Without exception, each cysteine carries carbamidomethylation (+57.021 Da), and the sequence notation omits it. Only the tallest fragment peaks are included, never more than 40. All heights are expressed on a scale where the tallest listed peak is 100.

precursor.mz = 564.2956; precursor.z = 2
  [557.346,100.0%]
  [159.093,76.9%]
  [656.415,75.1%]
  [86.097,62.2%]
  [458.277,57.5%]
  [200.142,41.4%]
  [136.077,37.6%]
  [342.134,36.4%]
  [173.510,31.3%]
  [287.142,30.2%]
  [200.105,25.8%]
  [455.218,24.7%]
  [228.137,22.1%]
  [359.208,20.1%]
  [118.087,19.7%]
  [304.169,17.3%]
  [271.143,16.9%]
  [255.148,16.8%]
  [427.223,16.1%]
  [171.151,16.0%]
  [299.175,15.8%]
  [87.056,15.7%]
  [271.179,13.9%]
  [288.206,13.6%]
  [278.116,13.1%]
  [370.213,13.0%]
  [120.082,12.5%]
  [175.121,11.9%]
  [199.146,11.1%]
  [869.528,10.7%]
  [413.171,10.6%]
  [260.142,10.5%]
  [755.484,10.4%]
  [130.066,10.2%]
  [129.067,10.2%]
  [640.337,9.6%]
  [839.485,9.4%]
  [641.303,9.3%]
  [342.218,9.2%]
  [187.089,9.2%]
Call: AGAVAPEDIWV
How sure: strong, 90%
Competing matches: none found
Share of listed intensity explained: 38% | Bonds covered: 6 of 10 | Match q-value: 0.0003 | Source protein: Large ribosomal subunit protein uL10 (RPP0, P05317) | Species: Saccharomyces cerevisiae | Termini: one end was not made by the enzyme | Order taken from the database: A1-G2, P6-I9
Identified fragments:
  [557.346,100.0%] = n/a
  [159.093,76.9%] = imm. W
  [656.415,75.1%] = n/a
  [86.097,62.2%] = imm. L/I
  [458.277,57.5%] = n/a
  [200.142,41.4%] = n/a
  [136.077,37.6%] = n/a
  [342.134,36.4%] = internal-PED
  [173.510,31.3%] = n/a
  [287.142,30.2%] = n/a
  [200.105,25.8%] = b3
  [455.218,24.7%] = internal-PEDI
  [228.137,22.1%] = internal-GAV
  [359.208,20.1%] = n/a
  [118.087,19.7%] = y1
  [304.169,17.3%] = y2
  [271.143,16.9%] = n/a
  [255.148,16.8%] = n/a
  [427.223,16.1%] = n/a
  [171.151,16.0%] = n/a
  [299.175,15.8%] = b4
  [87.056,15.7%] = n/a
  [271.179,13.9%] = a4
  [288.206,13.6%] = n/a
  [278.116,13.1%] = n/a
  [370.213,13.0%] = b5
  [120.082,12.5%] = n/a
  [175.121,11.9%] = n/a
  [199.146,11.1%] = n/a
  [869.528,10.7%] = n/a
  [413.171,10.6%] = internal-APED
  [260.142,10.5%] = n/a
  [755.484,10.4%] = n/a
  [130.066,10.2%] = n/a
  [129.067,10.2%] = b2
  [640.337,9.6%] = n/a
  [839.485,9.4%] = n/a
  [641.303,9.3%] = internal-PEDIW
  [342.218,9.2%] = a5
  [187.089,9.2%] = n/a

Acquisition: The origin of the sample is Saccharomyces cerevisiae. Sample conditions: method: nano C18 LC, Orbitrap Fusion DDA, label-free. Digestion: trypsin. Ions fragmented via HCD.